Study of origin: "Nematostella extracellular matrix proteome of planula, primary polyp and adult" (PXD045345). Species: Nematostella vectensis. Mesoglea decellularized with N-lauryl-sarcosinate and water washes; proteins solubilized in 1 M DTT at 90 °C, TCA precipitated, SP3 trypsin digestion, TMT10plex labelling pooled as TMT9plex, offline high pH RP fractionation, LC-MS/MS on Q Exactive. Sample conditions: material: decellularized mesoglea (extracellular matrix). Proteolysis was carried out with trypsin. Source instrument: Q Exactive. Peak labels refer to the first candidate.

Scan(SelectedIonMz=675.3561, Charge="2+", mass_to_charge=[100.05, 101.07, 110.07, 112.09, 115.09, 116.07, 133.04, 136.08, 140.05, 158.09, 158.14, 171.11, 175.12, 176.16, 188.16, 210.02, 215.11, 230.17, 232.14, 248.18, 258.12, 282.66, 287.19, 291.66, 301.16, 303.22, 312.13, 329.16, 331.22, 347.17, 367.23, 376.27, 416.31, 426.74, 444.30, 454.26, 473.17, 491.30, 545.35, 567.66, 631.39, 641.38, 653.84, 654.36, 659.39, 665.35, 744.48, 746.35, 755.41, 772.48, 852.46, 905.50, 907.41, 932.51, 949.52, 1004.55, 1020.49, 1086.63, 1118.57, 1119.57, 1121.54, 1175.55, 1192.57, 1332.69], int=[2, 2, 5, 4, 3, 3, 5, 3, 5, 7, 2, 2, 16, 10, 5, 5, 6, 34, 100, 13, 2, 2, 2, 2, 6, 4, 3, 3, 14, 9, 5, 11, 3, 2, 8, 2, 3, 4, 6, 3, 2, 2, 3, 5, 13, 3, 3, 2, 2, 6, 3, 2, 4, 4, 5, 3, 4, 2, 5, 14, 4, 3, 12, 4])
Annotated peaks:
imm. R-NH3	112.09
imm. C(cam)	133.04
y1-NH3	158.09
y1	175.12
y2-NH3	215.11
whole tag	230.17
y2	232.14
a1	303.22
y3-H2O	329.16
b1	331.22
y3	347.17
a2	416.31
b2	444.30
b3	545.35
a4	631.39
b4-H2O	641.38
b4	659.39
a5	744.48
b5	772.48
b6	932.51
b8	1118.57
Sequences that fit:
* (+229.16)-TITNIC(+57.02)AN(+0.98)GR [99%]
Modified residues: a TMT 6/10/11-plex tag on the N-terminus, carbamidomethylation on C6 and deamidation on N8
Calculated monoisotopic mass: 1348.6972 Da
Matched intensity: 58%
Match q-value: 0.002
Source protein: Uncharacterized protein (NEMVEDRAFT_v1g11770, A7SBY8)
Location: 69-78
Organism: Nematostella vectensis
Observed mass: 1348.698 Da
Order not fixed by the main ion series: none